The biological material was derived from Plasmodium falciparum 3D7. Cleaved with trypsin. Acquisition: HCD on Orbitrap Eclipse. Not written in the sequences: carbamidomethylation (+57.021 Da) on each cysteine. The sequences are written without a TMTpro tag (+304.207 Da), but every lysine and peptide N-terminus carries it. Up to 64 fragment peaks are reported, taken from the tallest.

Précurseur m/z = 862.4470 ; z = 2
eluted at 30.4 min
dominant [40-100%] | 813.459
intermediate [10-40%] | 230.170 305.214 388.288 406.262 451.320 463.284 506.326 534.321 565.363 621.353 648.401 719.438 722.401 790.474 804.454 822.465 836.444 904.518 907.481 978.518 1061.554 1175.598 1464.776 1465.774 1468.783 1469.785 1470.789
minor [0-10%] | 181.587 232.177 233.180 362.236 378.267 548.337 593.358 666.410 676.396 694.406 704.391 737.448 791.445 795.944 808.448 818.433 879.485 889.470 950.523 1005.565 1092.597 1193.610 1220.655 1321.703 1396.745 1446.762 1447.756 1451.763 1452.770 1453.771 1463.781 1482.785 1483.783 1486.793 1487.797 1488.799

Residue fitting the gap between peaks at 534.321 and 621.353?
The spacing of 87.032 matches serine (S), whose residue mass is 87.032.

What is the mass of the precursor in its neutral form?
The m/z less the proton mass (1.00728), all multiplied by 2, is 1722.879 Da.

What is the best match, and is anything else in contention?
TGASTNAAT[Phospho]NK (confidence 0.99)

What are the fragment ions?
cleaved tag: 305.214
a1+: 378.267
b1+: 406.262
y1+: 451.320
b2+: 463.284
a3+: 506.326
b3+: 534.321
y2-NH3+: 548.337
y2+: 565.363
a4+: 593.358
b4+: 621.353
y3-H3PO4+: 648.401
a5+: 694.406
b5-H2O+: 704.391
y4-H3PO4+: 719.438
b5+: 722.401
y5-H3PO4+: 790.474
a6+: 808.448
parent-H3PO4++: 813.459
b6-H2O+: 818.433
b6+: 836.444
a7+: 879.485
b7-H2O+: 889.470
y6-H3PO4+: 904.518
b7+: 907.481
a8+: 950.523
b8+: 978.518
y7-H3PO4+: 1005.565
b9-H3PO4+: 1061.554
y8-H3PO4+: 1092.597
b10-H3PO4+: 1175.598
y10-H3PO4+: 1220.655

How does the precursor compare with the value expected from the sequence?
-0.2 ppm, based on a calculated m/z of 862.4472.